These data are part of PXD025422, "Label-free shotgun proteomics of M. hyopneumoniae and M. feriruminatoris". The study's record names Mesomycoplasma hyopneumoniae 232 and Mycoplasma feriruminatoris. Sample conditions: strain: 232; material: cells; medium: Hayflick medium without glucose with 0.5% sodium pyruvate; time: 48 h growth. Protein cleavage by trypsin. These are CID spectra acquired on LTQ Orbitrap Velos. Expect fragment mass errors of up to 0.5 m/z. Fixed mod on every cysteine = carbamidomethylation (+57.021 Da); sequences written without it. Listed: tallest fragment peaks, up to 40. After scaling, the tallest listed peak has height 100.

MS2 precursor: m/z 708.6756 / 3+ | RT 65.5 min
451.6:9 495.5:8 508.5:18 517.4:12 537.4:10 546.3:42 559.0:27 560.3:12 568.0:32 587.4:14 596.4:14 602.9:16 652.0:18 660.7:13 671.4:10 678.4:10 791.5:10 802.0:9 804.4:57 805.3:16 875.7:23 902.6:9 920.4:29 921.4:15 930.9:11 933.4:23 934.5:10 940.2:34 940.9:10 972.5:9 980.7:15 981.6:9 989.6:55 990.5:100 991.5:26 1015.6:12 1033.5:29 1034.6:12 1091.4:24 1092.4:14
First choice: SGTEFRIEITGEDENEAVK (99%)
Modifications: none | Formula: C89H142N24O36 | Theoretical neutral mass: 2123.0019 Da | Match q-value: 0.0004 | Source protein: Phosphocarrier protein hpr (ptsH, Q5ZZS9) | Protein positions: 57-75 | Taxon: Mesomycoplasma hyopneumoniae | Residues whose order the peaks leave open: S1-E4, D13-E14, N15-V18
Annotated peaks:
- b9-H2O 2+, 508.5
- b9 2+, 517.4
- y10-H2O 2+, 537.4
- y10 2+, 546.3
- b10-H2O 2+, 559.0
- y5, 560.3
- b10 2+, 568.0
- b11-H2O 2+, 587.4
- b11 2+, 596.4
- y11 2+, 602.9
- b12-H2O 2+, 652.0
- b12 2+ or y17 3+, 660.7
- b6, 678.4
- b7, 791.5
- y14 2+, 802.0
- y7, 804.4
- y7 13C, 805.3
- y15 2+, 875.7
- b8, 920.4
- b8 13C, 921.4
- b17-H2O 2+ or y16-H2O 2+, 930.9
- y8, 933.4
- y8 13C, 934.5
- y16 2+ or b17 2+, 940.2
- b18 2+, 989.6
- y17 2+ or y9, 990.5
- b9-H2O, 1015.6
- b9, 1033.5
- b9 13C, 1034.6
- y10, 1091.4
- y10 13C, 1092.4